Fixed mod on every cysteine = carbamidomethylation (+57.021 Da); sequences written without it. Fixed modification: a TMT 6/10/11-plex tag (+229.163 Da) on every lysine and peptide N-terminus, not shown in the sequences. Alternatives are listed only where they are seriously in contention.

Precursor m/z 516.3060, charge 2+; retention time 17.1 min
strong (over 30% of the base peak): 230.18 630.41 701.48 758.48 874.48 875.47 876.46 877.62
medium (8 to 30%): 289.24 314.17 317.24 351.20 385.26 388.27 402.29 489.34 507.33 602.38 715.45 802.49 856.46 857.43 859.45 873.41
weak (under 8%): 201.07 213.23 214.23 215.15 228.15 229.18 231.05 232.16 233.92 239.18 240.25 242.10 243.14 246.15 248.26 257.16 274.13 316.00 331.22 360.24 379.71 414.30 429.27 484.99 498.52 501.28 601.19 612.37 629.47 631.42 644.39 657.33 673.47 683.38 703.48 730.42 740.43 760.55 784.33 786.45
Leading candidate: SAEIAGVR
Confidence in the match: 99%
Modified residues: only the fixed ones; Formula: C41[13C]4H79N12[15N]O14; Theoretical neutral mass: 1030.5974 Da; Precursor mass error: +0.0 ppm; Intensity explained: 46%; Protein: Molybdopterin synthase sulfur carrier subunit (Mocs2, Q9Z224); Position in protein: 15-22; Organism: Mus musculus; Precursor neutral mass: 1030.597 Da
Fragment matches: 274.13 is y2; 331.22 is y3; 402.29 is y4; 644.39 is y6; 715.45 is y7; 317.24 is b1; 388.27 is b2; 630.41 is b4; 701.48 is b5; 758.48 is b6; 857.43 is b7; 257.16 is y2-17; 314.17 is y3-17; 385.26 is y4-17; 612.37 is b4-18; 740.43 is b6-18; 289.24 is a1; 360.24 is a2; 489.34 is a3; 602.38 is a4; 673.47 is a5; 507.33 is parent-18^2; 631.42 is b4 M+1

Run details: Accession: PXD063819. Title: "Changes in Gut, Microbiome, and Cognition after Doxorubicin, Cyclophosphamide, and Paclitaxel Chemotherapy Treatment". This sample is of Mus musculus origin. Enzyme used for proteolysis: trypsin. For these measurements the instrument was Orbitrap Eclipse. Fragment tolerance: 0.5 m/z.